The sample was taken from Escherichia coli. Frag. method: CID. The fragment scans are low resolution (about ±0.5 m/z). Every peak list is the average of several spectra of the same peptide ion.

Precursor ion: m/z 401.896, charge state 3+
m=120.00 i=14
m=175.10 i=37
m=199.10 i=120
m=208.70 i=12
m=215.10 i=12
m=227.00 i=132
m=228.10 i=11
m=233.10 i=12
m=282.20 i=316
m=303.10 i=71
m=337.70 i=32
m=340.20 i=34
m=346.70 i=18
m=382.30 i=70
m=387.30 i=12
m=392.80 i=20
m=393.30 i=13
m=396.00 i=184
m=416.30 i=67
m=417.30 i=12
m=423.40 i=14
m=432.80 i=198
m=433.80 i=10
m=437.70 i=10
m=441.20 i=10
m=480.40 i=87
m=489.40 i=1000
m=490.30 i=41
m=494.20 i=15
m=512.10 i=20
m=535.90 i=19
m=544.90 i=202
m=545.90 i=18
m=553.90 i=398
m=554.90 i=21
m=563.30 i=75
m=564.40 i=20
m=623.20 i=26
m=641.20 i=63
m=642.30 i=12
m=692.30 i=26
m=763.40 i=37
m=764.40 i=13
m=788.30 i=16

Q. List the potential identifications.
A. PELTAEFIKR (prob. 0.99)

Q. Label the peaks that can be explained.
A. 175.10 [y1]; 199.10 [a2]; 227.00 [b2]; 282.20 [y4^2]; 303.10 [y2]; 337.70 [y5-18^2]; 340.20 [b3]; 382.30 [y6^2]; 396.00 [precursor-18^3]; 416.30 [y3]; 417.30 [y3 13C]; 432.80 [y7^2]; 480.40 [y8-18^2]; 489.40 [y8^2]; 512.10 [b5]; 544.90 [y9-18^2]; 553.90 [y9^2]; 563.30 [y4]; 564.40 [y4 13C]; 623.20 [b6-18]; 641.20 [b6]; 642.30 [b6 13C]; 692.30 [y5]; 763.40 [y6]; 764.40 [y6 13C]; 788.30 [b7]

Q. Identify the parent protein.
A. Trigger factor (tig, P0A850), residues 246 to 255.

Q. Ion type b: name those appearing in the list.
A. b2, b3, b5, b6 and b7.